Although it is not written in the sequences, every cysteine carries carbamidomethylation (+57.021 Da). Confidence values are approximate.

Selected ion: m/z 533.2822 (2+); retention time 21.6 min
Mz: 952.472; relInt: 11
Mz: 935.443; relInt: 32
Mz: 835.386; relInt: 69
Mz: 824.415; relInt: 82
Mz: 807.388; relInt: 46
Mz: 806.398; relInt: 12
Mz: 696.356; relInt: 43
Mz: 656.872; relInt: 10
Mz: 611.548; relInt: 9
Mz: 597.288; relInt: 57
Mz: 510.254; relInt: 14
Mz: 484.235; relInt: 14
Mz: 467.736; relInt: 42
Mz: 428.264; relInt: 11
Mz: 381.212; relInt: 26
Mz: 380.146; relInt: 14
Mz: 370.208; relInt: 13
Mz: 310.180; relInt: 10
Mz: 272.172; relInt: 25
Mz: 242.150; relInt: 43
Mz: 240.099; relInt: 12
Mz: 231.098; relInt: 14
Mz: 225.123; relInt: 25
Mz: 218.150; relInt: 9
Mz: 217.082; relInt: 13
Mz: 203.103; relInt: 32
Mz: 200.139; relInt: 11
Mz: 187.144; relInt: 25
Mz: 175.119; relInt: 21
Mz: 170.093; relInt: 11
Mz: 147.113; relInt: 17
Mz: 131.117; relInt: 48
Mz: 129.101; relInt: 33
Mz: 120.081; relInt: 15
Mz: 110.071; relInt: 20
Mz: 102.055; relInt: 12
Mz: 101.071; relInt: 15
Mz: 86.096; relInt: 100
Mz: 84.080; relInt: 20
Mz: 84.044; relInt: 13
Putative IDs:
* LQQVSEYAK: 0.99
Mods: none; Precursor mass error: -0.4 ppm; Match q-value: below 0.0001; Protein: GCN1, putative (TGME49_231480, S8GK91); Position in protein: 3376-3384
Explained peaks: 84.044 Imm-E-H2O | 84.080 Imm-K-NH3 | 86.096 Imm-L/I | 101.071 Imm-Q | 102.055 Imm-E | 129.101 y1-H2O | 147.113 y1 | 200.139 y2-H2O | 217.082 int. SE | 218.150 y2 | 225.123 b2-NH3 | 242.150 b2 | 370.208 b3 | 380.146 int. SEY | 381.212 y3 | 467.736 y8-H2O++ | 510.254 y4 | 597.288 y5 | 696.356 y6 | 806.398 y7-H2O | 807.388 y7-NH3 | 824.415 y7 | 935.443 y8-NH3 | 952.472 y8

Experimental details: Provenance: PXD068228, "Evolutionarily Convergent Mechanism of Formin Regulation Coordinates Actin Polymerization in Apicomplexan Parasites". The sample was obtained from Toxoplasma gondii ME49. Recorded for this sample: strain: ME49; extract: in-gel tryptic digest. Enzyme: trypsin. Data acquired on Orbitrap Eclipse.